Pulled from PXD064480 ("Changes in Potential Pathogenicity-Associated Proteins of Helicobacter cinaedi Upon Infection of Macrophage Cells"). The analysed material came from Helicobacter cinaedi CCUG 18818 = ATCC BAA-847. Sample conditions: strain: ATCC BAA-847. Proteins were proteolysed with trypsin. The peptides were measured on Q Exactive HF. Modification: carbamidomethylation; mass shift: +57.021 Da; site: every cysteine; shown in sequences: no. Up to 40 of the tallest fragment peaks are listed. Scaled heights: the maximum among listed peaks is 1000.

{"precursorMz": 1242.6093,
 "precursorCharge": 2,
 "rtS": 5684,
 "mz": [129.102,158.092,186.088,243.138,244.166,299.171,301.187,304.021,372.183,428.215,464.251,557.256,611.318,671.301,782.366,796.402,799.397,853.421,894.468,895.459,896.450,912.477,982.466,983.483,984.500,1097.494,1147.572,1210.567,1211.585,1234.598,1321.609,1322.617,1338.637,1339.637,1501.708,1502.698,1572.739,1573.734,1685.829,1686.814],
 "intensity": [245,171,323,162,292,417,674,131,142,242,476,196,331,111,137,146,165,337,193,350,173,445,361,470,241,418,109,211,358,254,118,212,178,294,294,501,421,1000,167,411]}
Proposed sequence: NALEENKIAYQIDEGGGAFYGPK
Posterior probability: 99%
Competing matches: none in contention
Formula: C111H166N28O37
Monoisotopic mass: 2483.1969 Da
Mass error: +2.9 ppm
Intensity explained: 62%
From protein: Threonine--tRNA ligase (thrS, A0AAI8QHB7)
Species: Helicobacter cinaedi
Neutral mass: 2483.204 Da
Identified fragments:
y1-H2O 129.102
a2 158.092
b2 186.088
y2 244.166
b3 299.171
y3 301.187
b4 428.215
y4 464.251
b5 557.256
y5 611.318
b6 671.301
b7-NH3 782.366
y8 796.402
b7 799.397
y9 853.421
b8-H2O 894.468
b8-NH3 895.459
b8 912.477
y10 982.466
y11 1097.494
y12 1210.567
y13-NH3 1321.609
y13 1338.637
y14 1501.708
y15 1572.739
y16 1685.829